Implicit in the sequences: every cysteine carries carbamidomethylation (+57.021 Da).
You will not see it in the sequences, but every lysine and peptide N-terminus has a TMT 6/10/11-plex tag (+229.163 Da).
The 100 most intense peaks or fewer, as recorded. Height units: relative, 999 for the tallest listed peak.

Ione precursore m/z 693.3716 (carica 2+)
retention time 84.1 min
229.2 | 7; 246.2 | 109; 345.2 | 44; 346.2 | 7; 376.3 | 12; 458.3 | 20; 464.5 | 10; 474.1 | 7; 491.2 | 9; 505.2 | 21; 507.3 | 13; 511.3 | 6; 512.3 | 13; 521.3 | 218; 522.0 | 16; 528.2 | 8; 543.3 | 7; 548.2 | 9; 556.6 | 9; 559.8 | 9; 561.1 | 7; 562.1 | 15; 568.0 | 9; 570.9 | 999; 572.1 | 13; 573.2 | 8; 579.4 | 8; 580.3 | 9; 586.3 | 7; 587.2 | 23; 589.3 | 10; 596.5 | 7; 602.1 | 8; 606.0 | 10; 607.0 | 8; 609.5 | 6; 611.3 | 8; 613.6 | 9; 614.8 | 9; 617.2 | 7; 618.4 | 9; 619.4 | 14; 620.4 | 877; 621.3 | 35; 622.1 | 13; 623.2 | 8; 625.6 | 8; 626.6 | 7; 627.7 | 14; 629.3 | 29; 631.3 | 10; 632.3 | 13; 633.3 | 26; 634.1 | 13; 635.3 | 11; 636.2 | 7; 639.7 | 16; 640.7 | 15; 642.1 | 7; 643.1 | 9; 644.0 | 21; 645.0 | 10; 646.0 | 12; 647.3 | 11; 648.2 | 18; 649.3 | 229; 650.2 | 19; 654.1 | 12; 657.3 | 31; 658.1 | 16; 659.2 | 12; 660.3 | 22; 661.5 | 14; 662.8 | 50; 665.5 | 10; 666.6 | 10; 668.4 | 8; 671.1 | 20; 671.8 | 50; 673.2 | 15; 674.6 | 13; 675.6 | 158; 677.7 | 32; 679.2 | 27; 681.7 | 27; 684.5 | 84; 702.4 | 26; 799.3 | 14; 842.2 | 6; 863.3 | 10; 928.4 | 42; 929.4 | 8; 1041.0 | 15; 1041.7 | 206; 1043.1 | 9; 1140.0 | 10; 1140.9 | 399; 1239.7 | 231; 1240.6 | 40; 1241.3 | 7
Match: DIEDPEIVVQ
Confidence: 0.98
Elemental formula: C58[13C]4H101N12[15N]O22 | Explained intensity: 21% | Cleavages seen: 3 of 9 | Protein's organism: Homo sapiens | Peptide ends: one end was not made by the enzyme | Order not shown by the fragments: D1-D4, P5-V8
What each peak is:
mz,ion
246.2,y2
702.4,b4
1140.9,b8
1239.7,b9
1041.7,y9 or b7
1240.6,b9 isotope

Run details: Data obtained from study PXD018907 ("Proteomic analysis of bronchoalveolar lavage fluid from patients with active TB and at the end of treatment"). The sample originates from Homo sapiens. Conditions of this sample: material: bronchoalveolar lavage fluid supernatant; mixed groups: active TB pretreatment and end of treatment in one TMT set; extract: albumin and IgG depleted, C18 StageTip fractionated peptides; fraction: fraction 1. Digestion enzyme: trypsin. How were the spectra acquired? On Orbitrap Fusion Lumos, using CID. The fragment scans are low resolution (about ±0.5 m/z).